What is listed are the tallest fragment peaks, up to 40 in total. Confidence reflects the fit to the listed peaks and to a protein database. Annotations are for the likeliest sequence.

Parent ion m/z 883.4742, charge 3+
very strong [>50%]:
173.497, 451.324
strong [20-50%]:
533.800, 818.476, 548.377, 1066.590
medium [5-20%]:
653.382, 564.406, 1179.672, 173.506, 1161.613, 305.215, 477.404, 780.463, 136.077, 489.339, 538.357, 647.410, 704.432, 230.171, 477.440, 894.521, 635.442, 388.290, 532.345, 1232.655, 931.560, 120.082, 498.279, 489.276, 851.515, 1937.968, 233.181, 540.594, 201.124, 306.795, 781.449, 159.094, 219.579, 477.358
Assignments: 451.324 = y1+ +K[+304.2071], 653.382 = y3+ +SD, 781.449 = y4+ +Q, 894.521 = y5+ +L, 780.463 = b4+, 1066.590 = b7+ +SQA, 1179.672 = b8+ +I, 120.082 = immonium F, 305.215 = tag ion
Leading candidate: [+304.2071]-SFLQSQAIMEDSILQSDK[+304.2071] [strong]
Molecular formula: C103[13C]14H192N24[15N]4O38S
Calculated monoisotopic mass: 2647.4024 Da
Precursor mass error: -0.6 ppm
Bonds covered: 7 of 17
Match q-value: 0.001
Protein: Guanylate-binding protein 3 (Gbp3, Q61107)
Protein positions: 456-473
Organism: Mus musculus

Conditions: Sample origin: Mus musculus. The digestion used trypsin. Spectra were recorded on Orbitrap Fusion using HCD fragmentation.